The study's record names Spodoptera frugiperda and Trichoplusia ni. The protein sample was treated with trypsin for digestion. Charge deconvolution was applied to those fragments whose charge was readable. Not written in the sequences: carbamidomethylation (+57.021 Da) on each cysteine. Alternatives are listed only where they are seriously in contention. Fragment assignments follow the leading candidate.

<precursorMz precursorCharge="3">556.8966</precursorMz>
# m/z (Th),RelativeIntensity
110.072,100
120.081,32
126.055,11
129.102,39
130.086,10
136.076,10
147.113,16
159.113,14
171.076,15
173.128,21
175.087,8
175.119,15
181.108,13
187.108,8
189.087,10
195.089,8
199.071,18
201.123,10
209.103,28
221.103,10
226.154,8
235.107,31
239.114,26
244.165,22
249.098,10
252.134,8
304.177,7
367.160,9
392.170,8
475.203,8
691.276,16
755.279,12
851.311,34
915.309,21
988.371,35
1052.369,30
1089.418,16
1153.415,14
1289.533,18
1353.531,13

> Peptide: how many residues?
14 residues in total.

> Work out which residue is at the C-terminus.
R, that is, arginine.

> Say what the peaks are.
110.072: H immonium
988.371: y8-CH4SO
851.311: y7-CH4SO
1052.369: y8
915.309: y7
199.071: b2-H2O
1289.533: y11-CH4SO
691.276: y6-CH4SO
1089.418: y9-CH4SO
175.119: y1
1153.415: y9
1353.531: y11
755.279: y6
189.087: a2
392.170: y3
475.203: y4-CH4SO

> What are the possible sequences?
#1 ESVSLTHCSEM[+15.9949]CGR: almost certain, 99%

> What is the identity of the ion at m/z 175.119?
That's y1 at m/z 175.119, in other words the last residue (R), charge 1+.